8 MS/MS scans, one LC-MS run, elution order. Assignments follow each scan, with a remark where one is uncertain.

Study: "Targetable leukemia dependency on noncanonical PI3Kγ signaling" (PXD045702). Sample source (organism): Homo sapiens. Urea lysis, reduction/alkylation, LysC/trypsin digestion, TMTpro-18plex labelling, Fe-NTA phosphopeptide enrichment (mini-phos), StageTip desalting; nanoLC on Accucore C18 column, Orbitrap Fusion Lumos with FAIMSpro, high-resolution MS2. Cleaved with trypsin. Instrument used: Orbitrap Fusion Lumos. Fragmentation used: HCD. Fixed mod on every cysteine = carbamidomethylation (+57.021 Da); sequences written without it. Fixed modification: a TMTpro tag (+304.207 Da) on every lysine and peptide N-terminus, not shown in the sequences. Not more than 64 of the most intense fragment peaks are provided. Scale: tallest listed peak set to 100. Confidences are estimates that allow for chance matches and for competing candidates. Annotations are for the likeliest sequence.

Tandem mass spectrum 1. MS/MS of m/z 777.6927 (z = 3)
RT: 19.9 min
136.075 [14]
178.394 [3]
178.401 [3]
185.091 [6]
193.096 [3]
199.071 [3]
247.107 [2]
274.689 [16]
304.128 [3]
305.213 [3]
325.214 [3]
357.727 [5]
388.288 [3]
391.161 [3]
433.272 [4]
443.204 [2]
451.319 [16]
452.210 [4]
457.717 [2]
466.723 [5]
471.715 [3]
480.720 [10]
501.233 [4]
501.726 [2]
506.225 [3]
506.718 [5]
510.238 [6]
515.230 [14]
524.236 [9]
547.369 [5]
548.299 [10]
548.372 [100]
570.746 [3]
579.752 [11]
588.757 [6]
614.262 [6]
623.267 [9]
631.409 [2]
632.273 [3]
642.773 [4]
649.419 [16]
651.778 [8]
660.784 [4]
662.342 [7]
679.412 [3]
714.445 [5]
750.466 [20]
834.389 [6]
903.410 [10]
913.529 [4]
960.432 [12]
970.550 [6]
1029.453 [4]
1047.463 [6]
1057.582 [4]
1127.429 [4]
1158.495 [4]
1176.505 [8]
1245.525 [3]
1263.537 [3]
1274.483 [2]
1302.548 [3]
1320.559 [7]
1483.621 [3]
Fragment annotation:
ion	m/z
y2	548.372
y4	750.466
y2++	274.689
y3	649.419
y1	451.319
Imm-Y	136.075
b8-H3PO4	960.432
b3	548.299
b7-H3PO4	903.410
b10-H3PO4	1176.505
b12-H3PO4	1320.559
b4	662.342
y6	970.550
b6	834.389
b9-H3PO4	1047.463
b2	433.272
y5	913.529
b9-H2O	1127.429
y7	1057.582
tag ion	305.213
b13-H3PO4	1483.621
y3++	325.214
b11-H3PO4	1263.537
y3-H2O	631.409
b10	1274.483
Putative peptide: GADNDGS[Phospho]GSESGYTTPK
Est. probability: 99%

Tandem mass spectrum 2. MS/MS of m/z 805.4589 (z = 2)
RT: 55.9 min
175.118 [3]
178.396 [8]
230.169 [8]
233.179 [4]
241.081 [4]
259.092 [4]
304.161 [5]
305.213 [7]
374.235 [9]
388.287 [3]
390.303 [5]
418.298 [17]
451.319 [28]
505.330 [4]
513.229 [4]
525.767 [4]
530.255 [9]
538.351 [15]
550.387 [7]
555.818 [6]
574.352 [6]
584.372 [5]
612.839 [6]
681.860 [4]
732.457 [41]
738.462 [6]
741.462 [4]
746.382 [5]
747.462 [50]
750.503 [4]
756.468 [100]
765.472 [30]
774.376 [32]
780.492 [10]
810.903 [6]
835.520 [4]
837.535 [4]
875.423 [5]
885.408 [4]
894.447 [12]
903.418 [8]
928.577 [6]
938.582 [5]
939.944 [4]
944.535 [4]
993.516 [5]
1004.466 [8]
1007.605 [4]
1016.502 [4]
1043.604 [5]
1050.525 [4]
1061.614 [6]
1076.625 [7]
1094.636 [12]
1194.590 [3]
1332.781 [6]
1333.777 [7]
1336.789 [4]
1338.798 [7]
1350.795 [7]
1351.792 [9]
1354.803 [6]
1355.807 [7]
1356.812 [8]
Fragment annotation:
ion	m/z
prec-H3PO4++	756.468
y1	451.319
b1	418.298
y8-H3PO4	1094.636
tag ion	305.213
y2	550.387
b8-H3PO4	1061.614
b3-H3PO4	574.352
a1	390.303
y6	938.582
y4	750.503
b2	505.330
y5	837.535
y7-H3PO4	1007.605
Putative peptide: ISS[Phospho]TSSLVK
Est. probability: 98%

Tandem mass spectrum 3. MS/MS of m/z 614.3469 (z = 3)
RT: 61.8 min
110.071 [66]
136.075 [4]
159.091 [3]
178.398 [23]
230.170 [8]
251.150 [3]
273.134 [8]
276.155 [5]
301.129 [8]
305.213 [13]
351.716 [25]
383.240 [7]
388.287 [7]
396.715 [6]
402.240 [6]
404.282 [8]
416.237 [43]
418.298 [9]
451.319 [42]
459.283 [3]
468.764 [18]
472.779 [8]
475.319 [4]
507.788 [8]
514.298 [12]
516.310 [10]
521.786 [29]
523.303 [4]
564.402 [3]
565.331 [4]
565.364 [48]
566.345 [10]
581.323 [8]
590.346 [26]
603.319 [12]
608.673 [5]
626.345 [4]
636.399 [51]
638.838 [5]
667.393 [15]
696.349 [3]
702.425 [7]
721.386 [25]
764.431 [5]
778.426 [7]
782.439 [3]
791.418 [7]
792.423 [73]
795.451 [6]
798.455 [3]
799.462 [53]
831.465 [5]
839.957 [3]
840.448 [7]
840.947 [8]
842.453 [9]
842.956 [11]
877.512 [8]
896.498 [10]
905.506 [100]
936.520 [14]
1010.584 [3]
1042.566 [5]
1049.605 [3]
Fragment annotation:
ion	m/z
b6	905.506
b5	792.423
Imm-H	110.071
y4	799.462
y3	636.399
y2	565.364
y1	451.319
b7++	521.786
b3	590.346
b4	721.386
y5++	468.764
y5	936.520
tag ion	305.213
b8++	603.319
HY internal	301.129
HY-CO internal	273.134
a6	877.512
b1	404.282
b9++	638.838
b7	1042.566
prec-NH3+++	608.673
a5	764.431
b2	475.319
y8++	626.345
Imm-Y	136.075
y4-NH3	782.439
LH internal	251.150
y6	1049.605
Putative peptide: VADMALHYANK
Est. probability: 99%

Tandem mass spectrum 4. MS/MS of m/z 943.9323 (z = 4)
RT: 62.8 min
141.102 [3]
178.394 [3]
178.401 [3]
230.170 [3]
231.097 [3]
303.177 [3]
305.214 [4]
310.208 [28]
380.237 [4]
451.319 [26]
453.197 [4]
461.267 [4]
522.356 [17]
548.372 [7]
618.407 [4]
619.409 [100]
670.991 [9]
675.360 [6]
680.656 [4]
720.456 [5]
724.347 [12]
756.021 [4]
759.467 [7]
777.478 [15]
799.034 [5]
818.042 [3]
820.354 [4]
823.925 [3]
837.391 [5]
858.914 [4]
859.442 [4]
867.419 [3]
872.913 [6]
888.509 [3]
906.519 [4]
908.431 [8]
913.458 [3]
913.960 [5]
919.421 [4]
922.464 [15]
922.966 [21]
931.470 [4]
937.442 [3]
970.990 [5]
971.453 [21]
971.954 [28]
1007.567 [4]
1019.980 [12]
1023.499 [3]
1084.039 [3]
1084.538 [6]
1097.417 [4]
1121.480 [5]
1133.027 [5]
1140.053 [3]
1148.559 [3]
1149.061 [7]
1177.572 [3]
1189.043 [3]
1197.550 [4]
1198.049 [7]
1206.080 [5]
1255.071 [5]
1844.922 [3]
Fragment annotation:
ion	m/z
y3	619.409
b16-H3PO4++ M+1	971.954
y3++	310.208
y1	451.319
b16-H3PO4++	971.453
y2	522.356
y5	777.478
b10++	724.347
b17-H3PO4++	1019.980
b14++	908.431
b20-H3PO4++ M+1	1198.049
y5-H2O	759.467
b10-H3PO4++	675.360
b13++	872.913
y4	720.456
b19-H3PO4++	1133.027
b12++	837.391
b7	1121.480
b20-H3PO4++	1197.550
y6	906.519
tag ion	305.214
b4	820.354
b14-H3PO4++	859.442
PPEE internal	453.197
b2-H3PO4	461.267
b5	919.421
y5-H2O++	380.237
y7	1007.567
y6-H2O	888.509
b7-H3PO4	1023.499
y14++	867.419
b13-H3PO4++	823.925
TE internal	231.097
Putative peptide: SS[Phospho]FNVSDVARPEAAGS[Phospho]PPEEGGCTEGTPAK
Est. probability: 70%
Lower-ranked matches: S[Phospho]SFNVSDVARPEAAGS[Phospho]PPEEGGCTEGTPAK (30%)

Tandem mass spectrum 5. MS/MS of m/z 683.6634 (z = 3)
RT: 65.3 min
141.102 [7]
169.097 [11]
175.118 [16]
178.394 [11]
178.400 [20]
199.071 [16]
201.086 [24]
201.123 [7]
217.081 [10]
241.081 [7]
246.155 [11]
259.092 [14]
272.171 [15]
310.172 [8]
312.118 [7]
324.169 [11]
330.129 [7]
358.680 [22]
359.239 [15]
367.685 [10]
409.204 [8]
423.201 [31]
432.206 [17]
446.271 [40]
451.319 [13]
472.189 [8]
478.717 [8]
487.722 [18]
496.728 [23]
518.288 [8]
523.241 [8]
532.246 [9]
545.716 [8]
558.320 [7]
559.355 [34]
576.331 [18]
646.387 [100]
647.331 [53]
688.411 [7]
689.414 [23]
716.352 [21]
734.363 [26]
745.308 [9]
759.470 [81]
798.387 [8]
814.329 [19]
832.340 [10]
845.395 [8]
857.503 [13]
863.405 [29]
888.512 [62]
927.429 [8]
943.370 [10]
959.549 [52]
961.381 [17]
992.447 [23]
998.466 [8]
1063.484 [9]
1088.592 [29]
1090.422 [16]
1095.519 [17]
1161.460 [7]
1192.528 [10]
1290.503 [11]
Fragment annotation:
ion	m/z
y6	646.387
y7	759.470
y8	888.512
b4-H3PO4	647.331
y9	959.549
y4	446.271
y5	559.355
y10	1088.592
b6-H3PO4	863.405
b5-H3PO4	734.363
EA internal	201.086
b7-H3PO4	992.447
b5-H2O	814.329
b6	961.381
b7	1090.422
SE-H2O internal	199.071
y1	175.118
y3	359.239
EE internal	259.092
b9	1290.503
y2	246.155
b9-H3PO4	1192.528
b5	832.340
SE internal	217.081
b6-H2O	943.370
b4	745.308
b8-H3PO4	1063.484
b3-H3PO4	518.288
EE-H2O internal	241.081
b8	1161.460
LS internal	201.123
EEA-H2O internal	312.118
EEA internal	330.129
Putative peptide: S[Phospho]GSESEEAELSLSLAR
Est. probability: 65%
Lower-ranked matches: SGS[Phospho]ESEEAELSLSLAR (30%)

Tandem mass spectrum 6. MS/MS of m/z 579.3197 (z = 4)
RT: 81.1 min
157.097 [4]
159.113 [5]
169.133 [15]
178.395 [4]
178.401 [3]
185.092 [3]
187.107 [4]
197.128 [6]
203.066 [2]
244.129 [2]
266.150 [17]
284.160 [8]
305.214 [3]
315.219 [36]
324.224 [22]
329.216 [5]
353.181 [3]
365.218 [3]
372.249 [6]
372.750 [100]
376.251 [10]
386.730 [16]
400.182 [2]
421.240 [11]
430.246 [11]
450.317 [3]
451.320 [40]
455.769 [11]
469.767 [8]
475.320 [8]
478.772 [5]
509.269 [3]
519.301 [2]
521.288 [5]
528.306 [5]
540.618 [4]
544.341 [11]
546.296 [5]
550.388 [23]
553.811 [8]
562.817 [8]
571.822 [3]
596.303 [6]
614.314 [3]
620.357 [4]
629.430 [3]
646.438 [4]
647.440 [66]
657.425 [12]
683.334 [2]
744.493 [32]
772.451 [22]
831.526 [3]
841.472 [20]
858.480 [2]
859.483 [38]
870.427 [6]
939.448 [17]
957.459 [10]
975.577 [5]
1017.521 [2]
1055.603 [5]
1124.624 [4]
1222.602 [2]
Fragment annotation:
ion	m/z
y4++	372.750
y3	647.440
y1	451.320
b6-H3PO4	859.483
y4	744.493
y2	550.388
y3++	324.224
b5-H3PO4	772.451
b6-H2O	939.448
SPV-H2O internal	266.150
PV-CO internal	169.133
b4-H3PO4	657.425
b3-H3PO4	544.341
b1	376.251
b6	957.459
SPV internal	284.160
b2	475.320
PV internal	197.128
b5	870.427
b8-H3PO4	1055.603
y7	975.577
VS-CO internal	159.113
VS internal	187.107
VG internal	157.097
SP internal	185.092
y3-H2O	629.430
y5	831.526
tag ion	305.214
b9-H2O	1222.602
SVG internal	244.129
DS internal	203.066
Putative peptide: AVS[Phospho]LDSPVSVGSSPPVK
Est. probability: 99%

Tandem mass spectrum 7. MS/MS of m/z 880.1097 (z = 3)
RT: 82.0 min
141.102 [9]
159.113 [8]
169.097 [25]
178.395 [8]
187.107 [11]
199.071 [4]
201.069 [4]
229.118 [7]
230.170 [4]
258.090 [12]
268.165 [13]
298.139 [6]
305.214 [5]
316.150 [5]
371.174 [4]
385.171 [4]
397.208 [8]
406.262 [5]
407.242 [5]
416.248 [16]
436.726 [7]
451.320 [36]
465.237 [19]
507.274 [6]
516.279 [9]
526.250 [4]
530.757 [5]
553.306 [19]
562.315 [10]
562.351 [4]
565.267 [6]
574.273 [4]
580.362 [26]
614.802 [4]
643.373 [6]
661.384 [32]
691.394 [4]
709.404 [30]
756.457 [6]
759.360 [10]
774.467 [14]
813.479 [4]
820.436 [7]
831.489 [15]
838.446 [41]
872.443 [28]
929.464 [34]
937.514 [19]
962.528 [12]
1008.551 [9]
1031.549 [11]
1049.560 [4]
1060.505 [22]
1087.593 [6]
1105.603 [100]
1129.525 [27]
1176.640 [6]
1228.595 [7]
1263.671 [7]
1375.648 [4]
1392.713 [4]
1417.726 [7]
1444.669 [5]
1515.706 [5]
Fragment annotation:
ion	m/z
y7	1105.603
y4	838.446
y1	451.320
b6	929.464
b4-H3PO4	661.384
y3	709.404
b5	872.443
b8-H2O	1129.525
y2	580.362
AP internal	169.097
b7	1060.505
y7++	553.306
y5	937.514
b6-H3PO4	831.489
b5-H3PO4	774.467
PAV internal	268.165
b7-H3PO4	962.528
SV internal	187.107
b3-H3PO4	562.315
b4	759.360
y6	1008.551
AP-CO internal	141.102
SV-CO internal	159.113
PAVE internal	397.208
y4-H2O	820.436
y9	1263.671
b9-H2O	1228.595
VE internal	229.118
SVE-H2O internal	298.139
y8	1176.640
y7-H2O	1087.593
tag ion	305.214
SVE internal	316.150
b12-H2O	1515.706
b1	406.262
b11-H2O	1444.669
PAVEE internal	526.250
y10	1392.713
b10	1375.648
ESAP internal	385.171
y2-H2O	562.351
b8-H3PO4	1049.560
y3-H2O	691.394
Putative peptide: TS[Phospho]SVLGMSVESAPAVEEEK
Est. probability: 50%
Lower-ranked matches: TSS[Phospho]VLGMSVESAPAVEEEK (50%)

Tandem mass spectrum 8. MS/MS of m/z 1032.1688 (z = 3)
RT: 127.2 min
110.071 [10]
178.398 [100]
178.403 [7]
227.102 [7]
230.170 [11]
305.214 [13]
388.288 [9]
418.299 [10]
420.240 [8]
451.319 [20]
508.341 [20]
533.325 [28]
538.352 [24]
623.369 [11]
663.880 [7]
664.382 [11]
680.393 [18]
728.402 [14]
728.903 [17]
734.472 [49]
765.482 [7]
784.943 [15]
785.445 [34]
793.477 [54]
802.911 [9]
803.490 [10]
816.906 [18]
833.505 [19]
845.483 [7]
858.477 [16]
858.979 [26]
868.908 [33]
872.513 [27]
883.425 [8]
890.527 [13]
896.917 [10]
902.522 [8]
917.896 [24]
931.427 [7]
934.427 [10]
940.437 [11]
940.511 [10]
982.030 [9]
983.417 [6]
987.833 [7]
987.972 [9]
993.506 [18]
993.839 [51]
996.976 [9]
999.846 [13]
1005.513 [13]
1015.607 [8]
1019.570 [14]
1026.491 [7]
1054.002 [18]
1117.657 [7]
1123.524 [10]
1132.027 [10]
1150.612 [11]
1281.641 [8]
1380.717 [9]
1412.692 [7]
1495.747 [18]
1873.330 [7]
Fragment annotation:
ion	m/z
b4	793.477
y4	734.472
b2	533.325
b5-H2O	872.513
y2	538.352
y1	451.319
b10	1495.747
b15++	1054.002
b3	680.393
b11++	816.906
b6	1019.570
b5	890.527
tag ion	305.214
b7	1150.612
b13++	940.437
b12++	896.917
b17-H3PO4++	1132.027
Imm-H	110.071
b1	418.299
y5-H3PO4	803.490
b14++	996.976
b14-H2O++	987.972
b9	1380.717
b8	1281.641
prec-NH3+++	1026.491
b13-H2O++	931.427
a4	765.482
PE internal	227.102
y8-H3PO4	1117.657
Putative peptide: LDFLPEMMVDHCSLNSS[Phospho]PVSK
Est. probability: 95%